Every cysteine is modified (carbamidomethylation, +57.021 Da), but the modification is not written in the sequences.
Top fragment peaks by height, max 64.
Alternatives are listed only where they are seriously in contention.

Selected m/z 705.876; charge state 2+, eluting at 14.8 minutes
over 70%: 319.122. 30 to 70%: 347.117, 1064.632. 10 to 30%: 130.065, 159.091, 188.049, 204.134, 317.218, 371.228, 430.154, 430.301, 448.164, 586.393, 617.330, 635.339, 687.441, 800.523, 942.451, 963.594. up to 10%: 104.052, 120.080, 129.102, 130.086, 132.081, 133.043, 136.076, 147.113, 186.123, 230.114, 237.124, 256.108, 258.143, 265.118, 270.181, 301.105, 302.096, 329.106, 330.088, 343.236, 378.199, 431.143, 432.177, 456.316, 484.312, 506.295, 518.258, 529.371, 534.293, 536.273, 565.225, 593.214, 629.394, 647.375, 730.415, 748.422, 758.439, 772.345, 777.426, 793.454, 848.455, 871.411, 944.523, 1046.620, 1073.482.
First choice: CWTYLTGVILGK
Confidence in the match: 99%
Neutral mass: 1409.737 Da
Order not shown by the fragments: C1-W2
Peaks accounted for: [(129.102, "y1-H2O"), (130.086, "y1-NH3"), (133.043, "a1"), (136.076, "Imm-Y"), (147.113, "y1"), (159.091, "Imm-W"), (186.123, "y2-H2O"), (204.134, "y2"), (237.124, "int(TY-CO)"), (258.143, "int(TGV)"), (265.118, "int(TY)"), (270.181, "int(GVI)"), (317.218, "y3"), (319.122, "a2"), (329.106, "b2-H2O"), (347.117, "b2"), (371.228, "int(LTGV)"), (378.199, "int(TYL)"), (430.154, "b3-H2O"), (430.301, "y4"), (448.164, "b3"), (529.371, "y5"), (586.393, "y6"), (593.214, "b4-H2O"), (687.441, "y7"), (800.523, "y8"), (963.594, "y9"), (1046.620, "y10-H2O"), (1064.632, "y10")]

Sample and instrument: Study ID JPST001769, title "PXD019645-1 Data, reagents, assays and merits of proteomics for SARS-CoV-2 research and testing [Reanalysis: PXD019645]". Peptides were generated by digestion with trypsin. Instrument used: Orbitrap Fusion Lumos.